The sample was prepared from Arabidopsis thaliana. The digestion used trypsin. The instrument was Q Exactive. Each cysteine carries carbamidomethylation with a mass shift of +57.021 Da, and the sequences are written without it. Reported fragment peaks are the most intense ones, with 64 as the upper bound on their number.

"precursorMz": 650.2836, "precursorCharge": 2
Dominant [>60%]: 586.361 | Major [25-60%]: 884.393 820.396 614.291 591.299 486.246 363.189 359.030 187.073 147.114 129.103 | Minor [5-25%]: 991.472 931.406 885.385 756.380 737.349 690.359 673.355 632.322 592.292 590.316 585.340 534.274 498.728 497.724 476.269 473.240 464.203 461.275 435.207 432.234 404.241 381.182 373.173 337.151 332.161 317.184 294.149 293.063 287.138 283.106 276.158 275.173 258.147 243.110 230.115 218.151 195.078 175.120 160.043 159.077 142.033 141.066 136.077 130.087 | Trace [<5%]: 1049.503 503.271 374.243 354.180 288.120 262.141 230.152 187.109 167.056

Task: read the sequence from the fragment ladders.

Precursor m/z 650.2836, charge 2+, neutral mass 1298.553 Da.

From the C-terminus, the y series, with water plus one proton (19.018) as its origin:
y1 147.114: +128.096 = K
y2 276.158: +129.044 = E
y3 363.189: +87.031 = S
y4 476.269: +113.080 = L/I
y5 590.316: +114.047 = N
y6 737.349: +147.033 = M(+15.99)
y7 884.393: +147.044 = M(+15.99)
From the final y ion to the whole peptide (MH+): 415.17 = an open gap

b-ion series, N-terminus onward, starting at 1.007 (a proton):
b 187.073: +186.066 = maybe W, or A + D, or E + G; order not shown
b 288.120: +101.047 = T

b 288.120 plus y 884.393 differs from the neutral mass plus two protons by 128.05 = Q

Result: {186.066}TQM(ox)M(ox)NLSEK, incomplete where a mass is shown. L stands for leucine or isoleucine, which have the same mass.

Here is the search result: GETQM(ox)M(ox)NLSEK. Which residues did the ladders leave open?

186.066 Da is GE, whose residues add up to 186.064.
The whole peptide comes to 1298.548 Da, against 1298.553 measured.

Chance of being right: 99%
Peak assignments:
mz,ion
129.103,y1-H2O
130.087,y1-NH3
147.114,y1
159.077,a2
187.073,b2
258.147,y2-H2O
276.158,y2
288.120,b3
363.189,y3
476.269,y4
497.724,y8-H2O++
590.316,y5
673.355,y6-CH4SO
737.349,y6
820.396,y7-CH4SO
884.393,y7
1049.503,y9-CH4SO